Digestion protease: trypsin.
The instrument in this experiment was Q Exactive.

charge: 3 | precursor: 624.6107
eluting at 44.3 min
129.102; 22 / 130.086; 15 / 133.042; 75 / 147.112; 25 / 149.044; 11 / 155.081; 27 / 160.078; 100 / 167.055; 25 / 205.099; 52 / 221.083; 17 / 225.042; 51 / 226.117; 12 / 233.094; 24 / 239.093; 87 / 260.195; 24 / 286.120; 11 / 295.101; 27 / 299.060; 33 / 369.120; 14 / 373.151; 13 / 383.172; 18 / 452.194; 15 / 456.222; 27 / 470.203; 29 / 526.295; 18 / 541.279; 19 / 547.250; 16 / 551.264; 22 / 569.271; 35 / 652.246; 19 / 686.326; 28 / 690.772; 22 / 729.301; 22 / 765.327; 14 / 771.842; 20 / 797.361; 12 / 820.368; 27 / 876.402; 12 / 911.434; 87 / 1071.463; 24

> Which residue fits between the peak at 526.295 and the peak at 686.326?
Gap 160.031: cysteine (C) with carbamidomethylation, residue mass 160.031.

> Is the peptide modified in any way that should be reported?
Yes; carbamidomethylation on C9 and carbamidomethylation on C12.

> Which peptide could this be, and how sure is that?
#1 MTPPGMSVC[Carbamidomethyl]PQC[Carbamidomethyl]HELK (99%)

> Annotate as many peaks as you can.
911.434 [y7] | 133.042 [imm. C(cam)] | 205.099 [a2] | 569.271 [int. PPGMSV] | 470.203 [int. PPGMS] | 686.326 [y5] | 820.368 [y14^2] | 456.222 [y7^2] | 147.112 [y1] | 233.094 [b2] | 260.195 [y2] | 1071.463 [y8] | 129.102 [y1-H2O] | 771.842 [y13^2] | 652.246 [int. PQC[Carbamidomethyl]HE] | 383.172 [int. PPGM] | 526.295 [y4] | 547.250 [y14^3] | 130.086 [y1-NH3] | 765.327 [int. PQC[Carbamidomethyl]HEL] | 373.151 [int. PGMS] | 797.361 [y6-NH3] | 286.120 [int. PGM]